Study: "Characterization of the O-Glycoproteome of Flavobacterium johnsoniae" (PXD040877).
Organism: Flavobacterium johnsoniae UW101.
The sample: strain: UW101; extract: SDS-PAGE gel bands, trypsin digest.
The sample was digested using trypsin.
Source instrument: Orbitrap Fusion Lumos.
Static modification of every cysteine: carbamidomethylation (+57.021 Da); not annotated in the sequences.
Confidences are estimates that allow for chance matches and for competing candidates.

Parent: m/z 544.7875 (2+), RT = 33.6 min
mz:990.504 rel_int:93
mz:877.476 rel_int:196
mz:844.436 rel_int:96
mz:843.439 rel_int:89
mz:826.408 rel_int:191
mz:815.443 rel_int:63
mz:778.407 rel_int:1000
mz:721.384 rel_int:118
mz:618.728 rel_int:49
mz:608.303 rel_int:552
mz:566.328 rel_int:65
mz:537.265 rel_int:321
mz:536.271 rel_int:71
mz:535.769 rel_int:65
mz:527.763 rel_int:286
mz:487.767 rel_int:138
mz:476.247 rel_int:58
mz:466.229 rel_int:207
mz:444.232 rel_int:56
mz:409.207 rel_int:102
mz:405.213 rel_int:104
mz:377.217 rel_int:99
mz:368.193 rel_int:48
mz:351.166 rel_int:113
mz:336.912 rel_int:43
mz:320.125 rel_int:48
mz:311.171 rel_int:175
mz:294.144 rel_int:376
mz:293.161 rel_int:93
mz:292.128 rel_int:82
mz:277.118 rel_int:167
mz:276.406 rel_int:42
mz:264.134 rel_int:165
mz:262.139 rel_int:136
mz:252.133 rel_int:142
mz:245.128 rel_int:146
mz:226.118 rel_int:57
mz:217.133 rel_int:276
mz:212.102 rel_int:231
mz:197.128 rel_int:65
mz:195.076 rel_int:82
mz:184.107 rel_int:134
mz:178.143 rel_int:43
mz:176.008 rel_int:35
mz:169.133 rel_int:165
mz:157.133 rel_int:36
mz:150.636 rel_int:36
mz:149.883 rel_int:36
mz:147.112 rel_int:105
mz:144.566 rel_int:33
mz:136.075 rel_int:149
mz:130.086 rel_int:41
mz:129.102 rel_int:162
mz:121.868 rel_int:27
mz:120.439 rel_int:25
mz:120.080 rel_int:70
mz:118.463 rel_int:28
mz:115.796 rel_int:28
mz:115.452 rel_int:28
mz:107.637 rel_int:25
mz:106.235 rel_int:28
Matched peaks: 147.112 = y1; 262.139 = y2; 409.207 = y3; 466.229 = y4; 537.265 = y5; 608.303 = y6; 721.384 = y7; 778.407 = y8; 877.476 = y9; 487.767 = y10^2; 212.102 = b2; 311.171 = b3; 368.193 = b4; 129.102 = y1-H2O; 130.086 = y1-NH3; 195.076 = b2-NH3; 293.161 = b3-H2O; 294.144 = b3-NH3; 351.166 = b4-NH3; 184.107 = a2; 536.271 = precursor-NH3^2; 169.133 = int PV-CO; 197.128 = int PV; 320.125 = int GFD; 120.080 = imm F
Proposed peptide: NPVGLAAGFDK
Certainty: secure, 99%
Mods: none
Theoretical neutral mass: 1087.5662 Da
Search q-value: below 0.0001
Source protein: Dihydroorotate dehydrogenase (quinone) (pyrD, A5FHT2)
Position in protein: 61-71
Species: Flavobacterium johnsoniae
Neutral mass: 1087.560 Da